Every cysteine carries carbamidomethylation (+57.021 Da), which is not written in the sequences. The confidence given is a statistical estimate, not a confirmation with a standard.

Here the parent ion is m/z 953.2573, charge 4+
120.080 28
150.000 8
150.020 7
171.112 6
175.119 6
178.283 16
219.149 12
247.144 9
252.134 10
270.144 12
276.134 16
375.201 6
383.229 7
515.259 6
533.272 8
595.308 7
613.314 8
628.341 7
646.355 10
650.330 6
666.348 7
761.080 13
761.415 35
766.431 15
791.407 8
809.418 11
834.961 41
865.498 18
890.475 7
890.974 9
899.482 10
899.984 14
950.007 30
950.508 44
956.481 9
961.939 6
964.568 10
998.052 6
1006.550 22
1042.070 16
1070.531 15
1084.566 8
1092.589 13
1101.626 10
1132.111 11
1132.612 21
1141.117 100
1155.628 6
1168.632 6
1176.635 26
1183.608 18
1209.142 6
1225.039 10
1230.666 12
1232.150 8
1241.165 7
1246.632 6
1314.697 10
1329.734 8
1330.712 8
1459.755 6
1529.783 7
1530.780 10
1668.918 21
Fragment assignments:
ion	m/z
y21²⁺	1141.117
y17²⁺+i	950.508
y15²⁺	834.961
y21³⁺+i	761.415
y17²⁺	950.007
immonium F	120.080
y22²⁺	1176.635
y18²⁺	1006.550
y21-NH3²⁺	1132.612
y15	1668.918
b12	1183.608
y8	865.498
FQ internal	276.134
y19²⁺	1042.070
y7	766.431
b11	1070.531
y16²⁺+i	899.984
y21³⁺	761.080
y20²⁺	1092.589
a2	219.149
APT internal	270.144
y11	1230.666
y21-H2O²⁺	1132.111
b8	809.418
APT-H2O internal	252.134
y16²⁺	899.482
y10	1101.626
b7	646.355
y9	964.568
b15+i	1530.780
b2	247.144
y16-NH3²⁺	890.974
b9	956.481
y12	1329.734
b8-H2O	791.407
PTALTE internal	613.314
y23-NH3²⁺	1232.150
b6	533.272
b7-H2O	628.341
b15	1529.783
y16-H2O²⁺	890.475
PTAL internal	383.229
b6-H2O	515.259
y1	175.119
GL internal	171.112
y7-NH3²⁺	375.201
Best match: VFTGGALYFGGLFQAPTALTEPLEVEHVVGQGVLHR
ID confidence: almost certain
Elemental formula: C177H269N45O49 | Share of listed intensity explained: 85% | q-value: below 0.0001 | Source protein: 2-oxoglutarate and iron-dependent oxygenase domain-containing protein 2 (OGFOD2, Q6N063) | Organism: Homo sapiens

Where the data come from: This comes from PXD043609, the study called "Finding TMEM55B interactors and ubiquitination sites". The sample was prepared from Homo sapiens. The enzyme used for digestion was trypsin. Fragmentation: HCD; instrument: Orbitrap Fusion Lumos.